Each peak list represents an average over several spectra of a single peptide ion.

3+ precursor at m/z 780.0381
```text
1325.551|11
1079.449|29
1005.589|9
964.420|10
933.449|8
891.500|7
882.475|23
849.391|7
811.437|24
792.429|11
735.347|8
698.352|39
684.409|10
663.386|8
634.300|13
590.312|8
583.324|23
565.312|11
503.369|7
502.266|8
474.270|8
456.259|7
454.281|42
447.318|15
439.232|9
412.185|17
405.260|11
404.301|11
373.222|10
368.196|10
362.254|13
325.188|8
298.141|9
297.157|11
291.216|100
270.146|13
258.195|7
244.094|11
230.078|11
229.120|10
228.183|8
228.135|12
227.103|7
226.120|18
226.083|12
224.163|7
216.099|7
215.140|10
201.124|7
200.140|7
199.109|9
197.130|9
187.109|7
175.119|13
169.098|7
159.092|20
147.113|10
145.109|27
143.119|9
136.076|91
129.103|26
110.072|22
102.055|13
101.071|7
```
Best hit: (itraq4)-LDTC(cam)TNDDYTLAIDEYK(itraq4)
Conf.: 0.99
PTMs: an iTRAQ 4-plex tag on the N-terminus, carbamidomethylation on C4 and an iTRAQ 4-plex tag on K17
Calculated monoisotopic mass: 2337.0926 Da
Share of listed intensity explained: 57%
Bond coverage: 14 of 16
Interpreted peaks: [(102.055, "immonium E"), (136.076, "immonium Y"), (145.109, "cleaved tag"), (197.130, "internal TL-H2O"), (201.124, "internal ID-CO"), (215.140, "internal TL"), (216.099, "internal TN"), (229.120, "internal ID"), (230.078, "internal ND"), (258.195, "b1"), (291.216, "y1"), (373.222, "b2"), (454.281, "y2"), (456.259, "b3-H2O"), (474.270, "b3"), (565.312, "y3-H2O"), (583.324, "y3"), (634.300, "b4"), (698.352, "y4"), (735.347, "b5"), (811.437, "y5"), (849.391, "b6"), (882.475, "y6"), (964.420, "b7"), (1079.449, "b8"), (1325.551, "b10-H2O")]

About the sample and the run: The sample was obtained from Plasmodium falciparum. Fragmentation method: HCD.